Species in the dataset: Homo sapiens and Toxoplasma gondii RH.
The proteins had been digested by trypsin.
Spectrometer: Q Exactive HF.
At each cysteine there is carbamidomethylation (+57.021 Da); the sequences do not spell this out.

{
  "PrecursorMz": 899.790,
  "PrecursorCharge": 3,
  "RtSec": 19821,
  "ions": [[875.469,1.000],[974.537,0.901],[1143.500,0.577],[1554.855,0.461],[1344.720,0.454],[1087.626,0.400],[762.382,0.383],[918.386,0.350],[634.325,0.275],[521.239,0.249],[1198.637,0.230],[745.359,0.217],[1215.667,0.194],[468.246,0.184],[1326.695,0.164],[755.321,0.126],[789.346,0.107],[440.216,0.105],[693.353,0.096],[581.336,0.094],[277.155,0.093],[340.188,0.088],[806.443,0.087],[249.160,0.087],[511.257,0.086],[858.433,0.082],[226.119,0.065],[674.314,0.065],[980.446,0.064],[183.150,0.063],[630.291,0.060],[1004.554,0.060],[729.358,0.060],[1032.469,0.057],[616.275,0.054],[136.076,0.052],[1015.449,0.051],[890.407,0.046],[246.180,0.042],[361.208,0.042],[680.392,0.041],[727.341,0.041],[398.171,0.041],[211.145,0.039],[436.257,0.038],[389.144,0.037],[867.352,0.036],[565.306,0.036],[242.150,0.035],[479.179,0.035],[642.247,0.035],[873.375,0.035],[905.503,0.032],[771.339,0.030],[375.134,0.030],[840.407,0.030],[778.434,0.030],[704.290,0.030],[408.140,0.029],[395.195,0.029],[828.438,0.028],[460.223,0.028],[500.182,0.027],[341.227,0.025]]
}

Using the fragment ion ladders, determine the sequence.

The precursor ion (m/z 899.790, charge 3+) has a neutral mass of 2696.348 Da.

y ladder as read from the C-terminus, with water plus a proton (19.018) as the base:
y2 246.180: +227.162 = a mass that would fit K + V
y3 361.208: +115.028 = D
y4 521.239: +160.031 = C(+57.02)
y5 634.325: +113.086 = L/I
y6 762.382: +128.057 = Q
y7 875.469: +113.087 = L/I
y8 974.537: +99.068 = V
y9 1087.626: +113.089 = L/I
y10 1215.667: +128.041 = Q
y11 1344.720: +129.053 = E
y13 1554.855: +210.135 = a mass that would fit L/I + P
What is left from the last y ion to MH+: 1142.50 = an unassigned stretch

b series, N-terminal end first, starting from the mass of a proton (1.007):
b2 277.155: +276.148 = a mass that would fit L/I + Y
b3 440.216: +163.061 = Y
b4 511.257: +71.041 = A
b5 674.314: +163.057 = Y
b6 789.346: +115.032 = D
b7 918.386: +129.040 = E
b8 1015.449: +97.063 = P
b9 1143.500: +128.051 = Q

The steps fix <gap 276.148>YAYDEPQ<gap 210.135>EQLVLQLCD<gap 227.162>, where a mass stands for residues that they leave open. Leu and Ile weigh the same, so both are written L.

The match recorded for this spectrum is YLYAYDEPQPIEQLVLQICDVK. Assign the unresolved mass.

Gap 276.148 -> YL (276.147)
Gap 210.135 -> PI (210.137)
Gap 227.162 -> VK (227.163)
Peptide mass: 2696.341 Da (calculated).

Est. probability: 0.99
Ion assignments: 136.08 is imm(Y), 183.15 is int PI-CO, 211.15 is int PI, 226.12 is int PQ, 242.15 is int QL, 246.18 is y2, 249.16 is a2, 277.16 is b2, 340.19 is int PIE, 361.21 is y3, 375.13 is int CDV, 398.17 is int YAY, 408.14 is int YDE, 436.26 is int PQPI, 440.22 is b3, 468.25 is int QPIE, 479.18 is int AYDE, 511.26 is b4, 521.24 is y4, 634.33 is y5, 674.31 is b5, 693.35 is int PQPIEQ, 745.36 is y6-NH3, 762.38 is y6, 771.34 is b6-H2O, 789.35 is b6, 858.43 is y7-NH3, 875.47 is y7, 918.39 is b7, 974.54 is y8, 1015.45 is b8, 1087.63 is y9, 1143.50 is b9, 1198.64 is y10-NH3, 1215.67 is y10, 1326.70 is y11-H2O, 1344.72 is y11, 1554.86 is y13